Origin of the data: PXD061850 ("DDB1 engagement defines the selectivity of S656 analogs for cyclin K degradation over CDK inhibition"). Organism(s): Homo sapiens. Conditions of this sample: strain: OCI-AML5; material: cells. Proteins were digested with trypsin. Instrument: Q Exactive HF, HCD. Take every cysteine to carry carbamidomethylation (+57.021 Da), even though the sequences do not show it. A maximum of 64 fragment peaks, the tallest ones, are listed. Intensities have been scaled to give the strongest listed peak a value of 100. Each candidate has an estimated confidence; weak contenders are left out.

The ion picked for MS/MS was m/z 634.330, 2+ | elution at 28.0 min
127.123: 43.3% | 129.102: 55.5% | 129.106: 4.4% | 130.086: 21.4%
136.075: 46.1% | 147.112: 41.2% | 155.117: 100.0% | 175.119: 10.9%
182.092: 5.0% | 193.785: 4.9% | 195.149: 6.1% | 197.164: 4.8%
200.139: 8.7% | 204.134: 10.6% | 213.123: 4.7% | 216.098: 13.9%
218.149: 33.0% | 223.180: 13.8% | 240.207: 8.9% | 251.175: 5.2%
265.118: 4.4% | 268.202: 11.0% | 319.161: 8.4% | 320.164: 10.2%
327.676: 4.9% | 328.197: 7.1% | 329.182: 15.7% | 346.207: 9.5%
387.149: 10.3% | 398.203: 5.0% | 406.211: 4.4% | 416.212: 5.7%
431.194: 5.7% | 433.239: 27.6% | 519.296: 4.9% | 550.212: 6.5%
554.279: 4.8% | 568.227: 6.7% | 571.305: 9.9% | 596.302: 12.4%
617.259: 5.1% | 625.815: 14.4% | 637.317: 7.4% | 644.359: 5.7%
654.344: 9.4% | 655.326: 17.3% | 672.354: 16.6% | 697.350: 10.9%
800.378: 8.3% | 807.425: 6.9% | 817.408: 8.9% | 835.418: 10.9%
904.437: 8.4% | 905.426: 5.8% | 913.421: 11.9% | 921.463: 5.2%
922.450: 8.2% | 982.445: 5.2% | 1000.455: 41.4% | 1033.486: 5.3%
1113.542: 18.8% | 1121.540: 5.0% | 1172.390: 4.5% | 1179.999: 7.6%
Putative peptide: (+26)-KLSSETYSQAK
Conf.: fairly confident, 90%
Other possibilities: none in contention
Explained intensity: 81%
Cleavages seen: 9 of 10
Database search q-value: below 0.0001
Species: Homo sapiens
Order not shown by the fragments: S4-E5
Identified fragments:
127.123: 43.3% (a1) | 129.102: 55.5% (y1-H2O) | 129.106: 4.4% (?) | 130.086: 21.4% (y1-NH3)
136.075: 46.1% (imm(Y)) | 147.112: 41.2% (y1) | 155.117: 100.0% (b1) | 175.119: 10.9% (?)
182.092: 5.0% (?) | 193.785: 4.9% (?) | 195.149: 6.1% (?) | 197.164: 4.8% (?)
200.139: 8.7% (y2-H2O) | 204.134: 10.6% (?) | 213.123: 4.7% (?) | 216.098: 13.9% (int(SQ))
218.149: 33.0% (y2) | 223.180: 13.8% (?) | 240.207: 8.9% (a2) | 251.175: 5.2% (b2-NH3)
265.118: 4.4% (int(TY)) | 268.202: 11.0% (b2) | 319.161: 8.4% (?) | 320.164: 10.2% (?)
327.676: 4.9% (b6-H2O++) | 328.197: 7.1% (y3-H2O) | 329.182: 15.7% (y3-NH3) | 346.207: 9.5% (y3)
387.149: 10.3% (?) | 398.203: 5.0% (?) | 406.211: 4.4% (?) | 416.212: 5.7% (y4-NH3)
431.194: 5.7% (?) | 433.239: 27.6% (y4) | 519.296: 4.9% (?) | 550.212: 6.5% (?)
554.279: 4.8% (b5-NH3) | 568.227: 6.7% (?) | 571.305: 9.9% (b5) | 596.302: 12.4% (y5)
617.259: 5.1% (?) | 625.815: 14.4% (p-NH3++) | 637.317: 7.4% (?) | 644.359: 5.7% (a6)
654.344: 9.4% (b6-H2O) | 655.326: 17.3% (b6-NH3) | 672.354: 16.6% (b6) | 697.350: 10.9% (y6)
800.378: 8.3% (?) | 807.425: 6.9% (a7) | 817.408: 8.9% (b7-H2O) | 835.418: 10.9% (b7)
904.437: 8.4% (b8-H2O) | 905.426: 5.8% (b8-NH3) | 913.421: 11.9% (y8) | 921.463: 5.2% (?)
922.450: 8.2% (b8) | 982.445: 5.2% (y9-H2O) | 1000.455: 41.4% (y9) | 1033.486: 5.3% (b9-NH3)
1113.542: 18.8% (y10) | 1121.540: 5.0% (b10) | 1172.390: 4.5% (?) | 1179.999: 7.6% (?)